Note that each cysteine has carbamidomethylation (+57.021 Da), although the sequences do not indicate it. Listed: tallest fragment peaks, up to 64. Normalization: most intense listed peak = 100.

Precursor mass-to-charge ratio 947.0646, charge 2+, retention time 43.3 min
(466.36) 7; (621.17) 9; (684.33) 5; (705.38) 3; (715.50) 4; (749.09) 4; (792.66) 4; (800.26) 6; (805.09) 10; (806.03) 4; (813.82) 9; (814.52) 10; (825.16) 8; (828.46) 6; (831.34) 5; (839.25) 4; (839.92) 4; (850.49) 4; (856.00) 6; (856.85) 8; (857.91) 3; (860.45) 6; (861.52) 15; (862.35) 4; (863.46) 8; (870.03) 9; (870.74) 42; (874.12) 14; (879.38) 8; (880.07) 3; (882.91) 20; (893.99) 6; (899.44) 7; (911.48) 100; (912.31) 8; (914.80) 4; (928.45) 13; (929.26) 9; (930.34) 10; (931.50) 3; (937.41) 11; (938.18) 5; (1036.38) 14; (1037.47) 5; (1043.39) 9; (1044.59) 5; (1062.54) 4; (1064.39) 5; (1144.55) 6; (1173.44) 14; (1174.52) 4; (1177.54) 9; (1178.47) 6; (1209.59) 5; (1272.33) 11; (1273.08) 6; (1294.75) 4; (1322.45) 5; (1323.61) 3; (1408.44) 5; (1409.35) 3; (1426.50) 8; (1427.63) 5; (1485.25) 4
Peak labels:
m/z 882.91: y15^2
m/z 874.12: b15^2 or y15-18^2
m/z 814.52: b7-17
m/z 930.34: b8
m/z 621.17: y5
m/z 1043.39: b9
m/z 1144.55: b10
m/z 1209.59: y10
m/z 1322.45: y11
m/z 831.34: b7
m/z 684.33: b6
m/z 1044.59: b9 M+1
m/z 839.25: y14^2
m/z 749.09: y6
m/z 1062.54: y9
m/z 931.50: b8 M+1
m/z 1323.61: y11 M+1
Call: KSKNILFVITKPDVYK
Conf.: very high
Other candidates: -
Modified residues: none
Monoisotopic mass: 1892.1135 Da
Mass error: +0.6 ppm
Matched intensity: 21%
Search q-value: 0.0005
Measured neutral mass: 1892.115 Da
Order taken from the database: K3-I5, P12-K16

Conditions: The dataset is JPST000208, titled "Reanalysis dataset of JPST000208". Sampled organism(s): Homo sapiens. Experimental condition: material: cultured cells; health: colorectal cancer; mixed cell lines: SW480 (non-metastatic) and SW620 (metastatic). The peptides result from digestion with trypsin. Source instrument: LTQ Orbitrap Velos. Fragments were measured at unit resolution, so match them within 0.5 m/z.